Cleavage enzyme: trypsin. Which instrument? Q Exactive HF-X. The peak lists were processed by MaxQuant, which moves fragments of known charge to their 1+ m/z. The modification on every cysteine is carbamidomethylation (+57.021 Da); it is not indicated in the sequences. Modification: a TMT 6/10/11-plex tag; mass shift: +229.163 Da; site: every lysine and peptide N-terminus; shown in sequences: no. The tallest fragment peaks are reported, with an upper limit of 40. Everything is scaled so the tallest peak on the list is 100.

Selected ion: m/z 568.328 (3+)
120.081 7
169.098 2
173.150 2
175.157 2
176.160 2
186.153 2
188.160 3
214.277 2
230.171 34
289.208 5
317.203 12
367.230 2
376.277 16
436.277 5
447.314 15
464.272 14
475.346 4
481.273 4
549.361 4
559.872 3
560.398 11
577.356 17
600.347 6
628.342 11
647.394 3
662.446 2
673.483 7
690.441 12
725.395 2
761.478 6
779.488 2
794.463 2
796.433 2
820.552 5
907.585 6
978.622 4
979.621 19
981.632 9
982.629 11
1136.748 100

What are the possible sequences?
HNFPALFGDVK (firm)

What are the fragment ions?
120.08,immonium F
230.17,intact tag
367.23,b1
376.28,y1
475.35,y2
481.27,b2
600.35,a3
628.34,b3
647.39,y4
725.40,b4
794.46,y5
796.43,b5

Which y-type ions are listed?
y1, y2, y4 and y5.

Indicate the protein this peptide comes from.
Uridine phosphorylase 1 (UPP1, Q16831), residues 44 to 54.